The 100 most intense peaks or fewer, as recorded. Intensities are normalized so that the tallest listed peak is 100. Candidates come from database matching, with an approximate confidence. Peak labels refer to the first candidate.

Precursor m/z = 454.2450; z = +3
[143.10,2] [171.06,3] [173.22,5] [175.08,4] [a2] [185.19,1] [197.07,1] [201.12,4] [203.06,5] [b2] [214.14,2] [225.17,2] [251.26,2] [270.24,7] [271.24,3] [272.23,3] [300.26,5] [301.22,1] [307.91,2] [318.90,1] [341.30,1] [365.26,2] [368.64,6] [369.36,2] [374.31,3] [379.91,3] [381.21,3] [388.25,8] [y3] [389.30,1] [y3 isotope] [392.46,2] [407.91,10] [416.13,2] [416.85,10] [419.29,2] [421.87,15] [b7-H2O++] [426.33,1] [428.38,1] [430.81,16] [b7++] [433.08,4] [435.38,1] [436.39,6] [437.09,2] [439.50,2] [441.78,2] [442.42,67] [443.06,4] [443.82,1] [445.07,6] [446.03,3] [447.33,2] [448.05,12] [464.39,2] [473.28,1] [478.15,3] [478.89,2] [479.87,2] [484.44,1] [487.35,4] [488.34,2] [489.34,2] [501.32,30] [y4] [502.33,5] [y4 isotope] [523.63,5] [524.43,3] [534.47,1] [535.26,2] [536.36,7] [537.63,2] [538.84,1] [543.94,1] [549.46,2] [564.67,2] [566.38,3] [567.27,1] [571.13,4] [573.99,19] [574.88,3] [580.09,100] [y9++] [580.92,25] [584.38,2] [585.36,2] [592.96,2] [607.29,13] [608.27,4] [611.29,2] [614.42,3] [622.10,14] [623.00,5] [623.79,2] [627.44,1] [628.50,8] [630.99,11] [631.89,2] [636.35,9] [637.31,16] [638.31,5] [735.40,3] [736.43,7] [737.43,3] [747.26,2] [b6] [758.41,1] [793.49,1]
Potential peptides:
  DSSDRWILIQK (confidence 99%)
Modified residues: none; Elemental formula: C60H97N17O19; Theoretical neutral mass: 1359.7147 Da; Precursor mass error: -1.1 ppm; Explained intensity: 30%; Cleavages seen: 4 of 10; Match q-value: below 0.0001; Order taken from the database: D1-S2, S3-W6, I9-K11

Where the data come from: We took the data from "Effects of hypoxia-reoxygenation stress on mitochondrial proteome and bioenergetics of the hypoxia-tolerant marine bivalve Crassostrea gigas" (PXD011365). The sample was sourced from Magallana gigas. Experimental condition: material: gill mitochondria; extract: phosphoprotein-enriched mitochondrial proteins. Digestion: trypsin. Fragments were measured at unit resolution, so match them within 0.5 m/z.